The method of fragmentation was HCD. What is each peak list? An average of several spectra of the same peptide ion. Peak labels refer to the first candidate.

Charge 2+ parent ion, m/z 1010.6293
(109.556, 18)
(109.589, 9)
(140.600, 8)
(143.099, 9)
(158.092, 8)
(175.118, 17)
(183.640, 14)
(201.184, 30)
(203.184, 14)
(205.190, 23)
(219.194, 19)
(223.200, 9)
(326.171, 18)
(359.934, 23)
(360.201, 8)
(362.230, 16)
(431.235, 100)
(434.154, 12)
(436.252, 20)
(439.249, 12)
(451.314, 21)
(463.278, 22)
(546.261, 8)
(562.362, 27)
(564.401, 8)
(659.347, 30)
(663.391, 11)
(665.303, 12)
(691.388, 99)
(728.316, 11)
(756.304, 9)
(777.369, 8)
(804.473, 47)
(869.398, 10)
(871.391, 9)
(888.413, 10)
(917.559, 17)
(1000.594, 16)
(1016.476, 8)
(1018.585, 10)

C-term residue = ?
It is lysine (K).

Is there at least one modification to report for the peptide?
Yes; an iTRAQ 8-plex tag on the N-terminus and an iTRAQ 8-plex tag on K13.

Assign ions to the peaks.
451.314 = y1 +K(+304.21), 564.401 = y2 +I, 362.230 = b1 +(+304.21)-G, 463.278 = b2 +T, 691.388 = b4 +VE, 804.473 = b5 +I, 917.559 = b6 +I, 1018.585 = b7 +T, 1000.594 = b7-H2O, 663.391 = a4, 326.171 = internal PVE, 439.249 = internal PVEL

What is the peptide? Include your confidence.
{"(+304.21)-GTVEIITPVELIK(+304.21)": "99%"}